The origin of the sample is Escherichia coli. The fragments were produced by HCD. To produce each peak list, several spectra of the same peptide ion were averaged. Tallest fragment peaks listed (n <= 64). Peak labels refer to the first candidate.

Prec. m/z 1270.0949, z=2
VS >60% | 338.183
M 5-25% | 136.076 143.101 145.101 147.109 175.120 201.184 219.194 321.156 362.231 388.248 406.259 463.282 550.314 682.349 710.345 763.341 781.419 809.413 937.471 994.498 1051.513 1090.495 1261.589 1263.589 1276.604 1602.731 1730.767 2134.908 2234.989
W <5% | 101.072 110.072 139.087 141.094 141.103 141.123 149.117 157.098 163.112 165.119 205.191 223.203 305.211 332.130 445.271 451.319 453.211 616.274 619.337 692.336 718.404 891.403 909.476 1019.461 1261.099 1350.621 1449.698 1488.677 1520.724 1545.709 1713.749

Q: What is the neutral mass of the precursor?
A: 2538.175 Da, where the mass equals 2 times (m/z − 1.00728).

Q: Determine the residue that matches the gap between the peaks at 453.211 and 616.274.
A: Delta = 163.063; match: tyrosine (Y) (residue mass 163.063).

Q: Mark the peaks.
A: {"175.12": "y1", "338.18": "y2", "453.21": "y3", "616.27": "y4", "763.34": "y5", "891.40": "y6", "1019.46": "y7", "1090.50": "y8", "1276.60": "y10", "1488.68": "y12", "1545.71": "y13", "1602.73": "y14", "1730.77": "y15", "406.26": "b1", "463.28": "b2", "550.31": "b3", "710.35": "b4", "809.41": "b5", "937.47": "b6", "994.50": "b7", "1051.51": "b8", "1263.59": "b10", "1350.62": "b11", "1449.70": "b12", "1520.72": "b13", "321.16": "y2-NH3", "1713.75": "y15-NH3", "445.27": "b2-H2O", "692.34": "b4-H2O", "682.35": "a4", "781.42": "a5", "909.48": "a6", "1261.10": "parent-H2O++", "1261.59": "parent-NH3++", "101.07": "imm. Q", "136.08": "imm. Y", "305.21": "intact tag"}

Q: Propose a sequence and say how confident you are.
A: [iTRAQ8plex]-TGSC[Carbamidomethyl]VQGGPDSVAQQFYDYR (0.99)